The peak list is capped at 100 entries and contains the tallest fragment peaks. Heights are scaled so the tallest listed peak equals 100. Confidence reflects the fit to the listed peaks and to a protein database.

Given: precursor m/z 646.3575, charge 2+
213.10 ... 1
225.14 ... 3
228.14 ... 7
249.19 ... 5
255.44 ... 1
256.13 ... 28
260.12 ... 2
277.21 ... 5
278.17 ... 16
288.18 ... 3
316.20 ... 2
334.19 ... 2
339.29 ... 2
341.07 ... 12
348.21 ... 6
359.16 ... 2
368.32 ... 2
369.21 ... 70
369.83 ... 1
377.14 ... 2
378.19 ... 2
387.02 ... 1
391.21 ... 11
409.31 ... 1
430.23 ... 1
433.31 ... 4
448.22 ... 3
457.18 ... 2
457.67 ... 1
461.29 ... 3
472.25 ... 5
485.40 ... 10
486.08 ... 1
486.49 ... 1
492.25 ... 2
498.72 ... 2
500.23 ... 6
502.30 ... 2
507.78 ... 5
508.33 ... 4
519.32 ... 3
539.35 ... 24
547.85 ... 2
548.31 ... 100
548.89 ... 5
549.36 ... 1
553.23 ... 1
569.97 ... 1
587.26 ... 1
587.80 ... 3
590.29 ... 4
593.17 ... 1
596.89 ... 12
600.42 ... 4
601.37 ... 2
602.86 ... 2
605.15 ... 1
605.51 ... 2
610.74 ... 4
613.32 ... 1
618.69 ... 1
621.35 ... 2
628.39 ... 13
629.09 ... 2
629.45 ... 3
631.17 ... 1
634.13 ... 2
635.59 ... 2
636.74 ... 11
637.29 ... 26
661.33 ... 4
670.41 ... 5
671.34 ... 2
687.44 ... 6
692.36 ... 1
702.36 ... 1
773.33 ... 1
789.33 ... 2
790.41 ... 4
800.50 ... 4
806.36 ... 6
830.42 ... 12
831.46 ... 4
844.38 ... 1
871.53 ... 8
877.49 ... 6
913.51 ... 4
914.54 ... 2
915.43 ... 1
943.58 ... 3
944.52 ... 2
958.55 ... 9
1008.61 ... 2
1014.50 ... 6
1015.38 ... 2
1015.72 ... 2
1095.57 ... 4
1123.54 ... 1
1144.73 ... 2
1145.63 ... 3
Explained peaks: y2+ +IK = 260.12; y5+ +PWG = 600.42; y6+ +S = 687.44; y7+ +L = 800.50; y8+ +A = 871.53; y9+ +S = 958.55; y10+ +H = 1095.57; y10++ = 548.31; y11++ +P = 596.89; b3+ +VPH = 334.19; b8+ = 789.33; b11+ +WGI = 1145.63; y4-H2O+ = 485.40; y6-NH3+ = 670.41; y10-H2O++ = 539.35; b10-H2O+ = 1014.50; precursor-H2O++ = 637.29; y5+ isotope = 601.37; y6-NH3+ isotope = 671.34; b10-H2O+ isotope = 1015.38
Suggested sequence: VPHSALSPWGIK
ID confidence: 0.99
Competing matches: none
Mods: none; Elemental formula: C61H94N16O15; Calculated monoisotopic mass: 1290.7085 Da; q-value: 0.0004; Organism: Prymnesium parvum; Observed mass: 1290.700 Da

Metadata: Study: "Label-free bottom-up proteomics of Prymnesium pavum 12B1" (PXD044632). In terms of species, the sample is from Prymnesium parvum. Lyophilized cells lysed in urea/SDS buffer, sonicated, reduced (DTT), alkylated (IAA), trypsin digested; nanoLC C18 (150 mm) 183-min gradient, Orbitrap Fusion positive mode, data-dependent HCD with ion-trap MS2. Conditions of this sample: strain: 12B1; material: lyophilized cell pellet; extract: tryptic peptides (urea/SDS lysate). Enzyme used for proteolysis: trypsin. MS/MS on Orbitrap Fusion, fragmentation by CID. The fragment scans are low resolution (about ±0.5 m/z).